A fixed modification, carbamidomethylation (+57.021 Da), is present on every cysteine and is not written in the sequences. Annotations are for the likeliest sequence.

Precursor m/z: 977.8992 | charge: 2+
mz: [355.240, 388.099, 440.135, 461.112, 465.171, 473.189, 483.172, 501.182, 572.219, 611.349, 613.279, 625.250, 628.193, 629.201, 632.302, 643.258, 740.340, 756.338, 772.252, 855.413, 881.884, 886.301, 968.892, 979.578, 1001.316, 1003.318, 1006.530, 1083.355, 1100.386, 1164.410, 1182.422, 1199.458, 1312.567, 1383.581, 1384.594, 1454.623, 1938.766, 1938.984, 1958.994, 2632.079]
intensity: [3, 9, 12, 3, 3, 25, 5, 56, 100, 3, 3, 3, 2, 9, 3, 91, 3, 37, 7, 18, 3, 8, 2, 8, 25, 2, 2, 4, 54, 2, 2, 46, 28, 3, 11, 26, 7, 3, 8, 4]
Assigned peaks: 1383.581 = y11, 1454.623 = y12 +A, 501.182 = b5, 572.219 = b6 +A, 483.172 = b5-H2O, 968.892 = precursor-H2O++
Peptide: GEGPCACPDCGRSFTQR, low, 60%

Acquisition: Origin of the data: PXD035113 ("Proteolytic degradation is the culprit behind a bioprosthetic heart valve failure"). Sample from Homo sapiens. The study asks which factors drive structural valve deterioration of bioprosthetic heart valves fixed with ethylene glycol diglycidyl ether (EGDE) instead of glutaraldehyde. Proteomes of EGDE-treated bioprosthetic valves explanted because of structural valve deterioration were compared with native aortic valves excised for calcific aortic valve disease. The proteins were cleaved with trypsin. Spectra from maXis.